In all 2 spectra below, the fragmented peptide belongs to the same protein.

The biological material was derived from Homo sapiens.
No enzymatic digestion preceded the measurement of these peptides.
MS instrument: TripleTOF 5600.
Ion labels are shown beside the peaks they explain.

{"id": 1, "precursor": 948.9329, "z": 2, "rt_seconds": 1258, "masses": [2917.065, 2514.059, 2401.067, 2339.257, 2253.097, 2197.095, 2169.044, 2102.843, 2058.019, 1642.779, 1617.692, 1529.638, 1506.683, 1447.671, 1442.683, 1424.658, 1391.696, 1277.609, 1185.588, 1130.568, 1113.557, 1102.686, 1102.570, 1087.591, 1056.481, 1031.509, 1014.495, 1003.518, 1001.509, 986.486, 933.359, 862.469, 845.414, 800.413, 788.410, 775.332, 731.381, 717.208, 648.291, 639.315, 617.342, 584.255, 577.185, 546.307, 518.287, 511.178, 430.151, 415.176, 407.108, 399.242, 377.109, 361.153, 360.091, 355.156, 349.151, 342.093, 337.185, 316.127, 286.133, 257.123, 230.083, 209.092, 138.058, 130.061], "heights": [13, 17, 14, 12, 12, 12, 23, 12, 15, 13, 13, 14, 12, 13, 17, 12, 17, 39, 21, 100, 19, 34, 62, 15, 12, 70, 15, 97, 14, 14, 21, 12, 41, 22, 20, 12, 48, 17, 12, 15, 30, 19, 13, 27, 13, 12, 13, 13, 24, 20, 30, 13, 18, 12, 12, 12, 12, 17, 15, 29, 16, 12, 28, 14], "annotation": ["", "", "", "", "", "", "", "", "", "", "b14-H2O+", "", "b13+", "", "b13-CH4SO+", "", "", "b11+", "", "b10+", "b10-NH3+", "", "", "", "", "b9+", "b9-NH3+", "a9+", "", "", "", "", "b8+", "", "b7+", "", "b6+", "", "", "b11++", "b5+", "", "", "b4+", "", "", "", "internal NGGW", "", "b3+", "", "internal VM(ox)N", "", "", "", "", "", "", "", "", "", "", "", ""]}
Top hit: RLEFANGGWVM(ox)NDEAAT
Reliability: 99%

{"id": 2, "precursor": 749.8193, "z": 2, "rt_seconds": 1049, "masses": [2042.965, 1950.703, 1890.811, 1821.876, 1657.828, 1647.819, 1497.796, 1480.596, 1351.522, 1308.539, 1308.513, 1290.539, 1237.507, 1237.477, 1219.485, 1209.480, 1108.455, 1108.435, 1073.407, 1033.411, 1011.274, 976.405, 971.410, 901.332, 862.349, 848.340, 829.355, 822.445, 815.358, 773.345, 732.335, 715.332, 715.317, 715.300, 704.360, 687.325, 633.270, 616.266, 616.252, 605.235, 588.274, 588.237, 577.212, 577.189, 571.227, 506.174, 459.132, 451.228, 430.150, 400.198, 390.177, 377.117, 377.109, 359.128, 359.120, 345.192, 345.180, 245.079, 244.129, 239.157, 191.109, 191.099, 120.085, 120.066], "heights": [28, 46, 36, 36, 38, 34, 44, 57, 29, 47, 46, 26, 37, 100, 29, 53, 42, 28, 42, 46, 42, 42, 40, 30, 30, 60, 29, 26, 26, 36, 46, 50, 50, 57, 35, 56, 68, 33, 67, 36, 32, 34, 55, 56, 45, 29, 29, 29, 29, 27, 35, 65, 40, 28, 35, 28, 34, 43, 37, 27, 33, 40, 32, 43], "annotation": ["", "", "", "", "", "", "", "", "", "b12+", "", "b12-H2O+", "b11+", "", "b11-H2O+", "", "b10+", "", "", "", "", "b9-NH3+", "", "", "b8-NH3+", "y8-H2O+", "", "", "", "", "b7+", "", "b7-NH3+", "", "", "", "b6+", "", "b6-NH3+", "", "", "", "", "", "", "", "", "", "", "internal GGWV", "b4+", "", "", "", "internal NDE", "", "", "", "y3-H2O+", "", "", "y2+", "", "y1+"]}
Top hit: FANGGWVM(ox)NDEAAT
Reliability: 99%

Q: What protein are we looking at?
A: Lysosomal alpha-mannosidase (MAN2B1, O00754).

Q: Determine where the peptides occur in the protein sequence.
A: RLEFANGGWVMNDEAAT (147-163), FANGGWVMNDEAAT (150-163).

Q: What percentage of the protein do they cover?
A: Sequence coverage is 2% (17 of 1011 residues).